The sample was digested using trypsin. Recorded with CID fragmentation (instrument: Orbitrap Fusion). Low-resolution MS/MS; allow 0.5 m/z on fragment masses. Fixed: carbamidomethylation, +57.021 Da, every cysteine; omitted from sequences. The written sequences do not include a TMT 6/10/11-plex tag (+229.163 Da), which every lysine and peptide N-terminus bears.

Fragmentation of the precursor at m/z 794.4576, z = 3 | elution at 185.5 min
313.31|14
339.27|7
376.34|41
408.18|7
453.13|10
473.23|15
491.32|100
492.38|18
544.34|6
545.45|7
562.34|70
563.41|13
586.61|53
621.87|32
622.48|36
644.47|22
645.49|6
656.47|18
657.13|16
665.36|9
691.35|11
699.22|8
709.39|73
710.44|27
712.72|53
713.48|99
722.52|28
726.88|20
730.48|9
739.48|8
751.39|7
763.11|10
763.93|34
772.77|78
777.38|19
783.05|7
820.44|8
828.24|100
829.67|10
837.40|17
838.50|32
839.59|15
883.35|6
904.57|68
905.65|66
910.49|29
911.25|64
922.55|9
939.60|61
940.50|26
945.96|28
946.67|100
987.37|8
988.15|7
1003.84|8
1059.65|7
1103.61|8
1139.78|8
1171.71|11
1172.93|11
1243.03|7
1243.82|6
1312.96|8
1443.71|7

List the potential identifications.
1. AMLVFLPGIASITEFADK [near certain]

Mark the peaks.
376.34 [y1], 491.32 [y2], 562.34 [y3], 709.39 [y4], 838.50 [y5], 939.60 [y6], 1139.78 [y8], 739.48 [y12++], 545.45 [b3], 644.47 [b4], 904.57 [b6], 1171.71 [b9], 586.61 [b9++], 621.87 [b10++], 665.36 [b11++], 772.77 [b13++], 837.40 [b14++], 945.96 [b16++], 1003.84 [b17++], 473.23 [y2-H2O], 544.34 [y3-H2O], 820.44 [y5-H2O], 922.55 [y6-NH3], 730.48 [y12-H2O++], 656.47 [b11-H2O++], 828.24 [b14-H2O++], 691.35 [y11++ or y4-H2O], 910.49 [b15++ or y15-NH3++], 492.38 [y2 M+1], 563.41 [y3 M+1], 645.49 [b4 M+1], 710.44 [y4 M+1], 839.59 [y5 M+1], 940.50 [y6 M+1]

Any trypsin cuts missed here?
No site was missed.

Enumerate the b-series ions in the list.
b3, b4, b6, b9, b10, b11, b13, b14, b16 and b17.

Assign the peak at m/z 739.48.
The signal at m/z 739.48 is annotated y12++: the last 12 residues (PGIASITEFADK), charge 2+.

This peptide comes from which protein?
ATP-dependent RNA helicase TDRD9 (PAPYR_10848, A0ABQ8U524), residues 391 to 408.